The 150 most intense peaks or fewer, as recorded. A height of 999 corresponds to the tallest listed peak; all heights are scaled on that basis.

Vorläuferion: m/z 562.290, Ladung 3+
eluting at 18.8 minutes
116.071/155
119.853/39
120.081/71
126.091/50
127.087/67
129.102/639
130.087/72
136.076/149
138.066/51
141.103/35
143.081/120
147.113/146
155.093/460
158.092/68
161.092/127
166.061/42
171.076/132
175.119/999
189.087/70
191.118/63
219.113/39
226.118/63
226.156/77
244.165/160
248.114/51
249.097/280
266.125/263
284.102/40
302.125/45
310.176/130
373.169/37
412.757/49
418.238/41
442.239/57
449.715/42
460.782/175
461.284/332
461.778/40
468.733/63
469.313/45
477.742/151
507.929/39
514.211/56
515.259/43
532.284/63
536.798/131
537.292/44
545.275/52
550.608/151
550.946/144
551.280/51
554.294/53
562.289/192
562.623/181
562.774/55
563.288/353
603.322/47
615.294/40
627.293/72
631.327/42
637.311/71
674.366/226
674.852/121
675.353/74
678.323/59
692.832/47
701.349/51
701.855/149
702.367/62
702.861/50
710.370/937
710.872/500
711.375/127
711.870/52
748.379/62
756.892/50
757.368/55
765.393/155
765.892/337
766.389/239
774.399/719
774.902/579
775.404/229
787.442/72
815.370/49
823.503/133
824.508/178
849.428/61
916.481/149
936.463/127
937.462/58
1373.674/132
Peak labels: 175.119: y1 +R | 418.238: y3 +KD | 532.284: y4 +N | 603.322: y5 +A | 787.442: y7 +IA | 916.481: y8 +E | 536.798: y9²⁺ +R | 674.852: y11²⁺ +FE | 710.370: y12²⁺ +A | 774.399: y13²⁺ +Q | 266.125: b2 +HQ | 449.715: b7²⁺ | 158.092: y1-NH3 | 515.259: y4-NH3 | 701.855: y12-NH3²⁺ | 765.393: y13-H2O²⁺ | 765.892: y13-NH3²⁺ | 248.114: b2-H2O | 249.097: b2-NH3 | 562.289: precursor³⁺ | 143.081: internal AA | 191.118: internal AF-CO | 219.113: internal AF | 120.081: imm(F) | 562.623: precursor³⁺+i | 675.353: y11²⁺+i | 710.872: y12²⁺+i | 711.375: y12²⁺+2i | 711.870: y12²⁺+3i | 766.389: y13-NH3²⁺+i | 774.902: y13²⁺+i | 775.404: y13²⁺+2i
Suggested sequence: HQAFEREIAANKDR
Confidence: very strong
PTMs: none
Bonds covered: 10 of 13
Source protein: Uncharacterized protein (DPMN_099611, A0A9D4LFS3)
Protein's organism: Dreissena polymorpha
Measured neutral mass: 1683.848 Da
Further peaks fit a co-eluting peptide: STSTGHMIYK (2+, m/z 562.77): 147.113: y1 | 189.087: b2 | 310.176: y2 | 748.379: y6 | 815.370: b8 | 849.428: y7 | 936.463: y8

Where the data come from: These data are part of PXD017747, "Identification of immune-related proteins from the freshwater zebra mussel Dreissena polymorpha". The sample was taken from Dreissena polymorpha. Proteins were digested with trypsin. Instrument for these spectra: Q Exactive HF.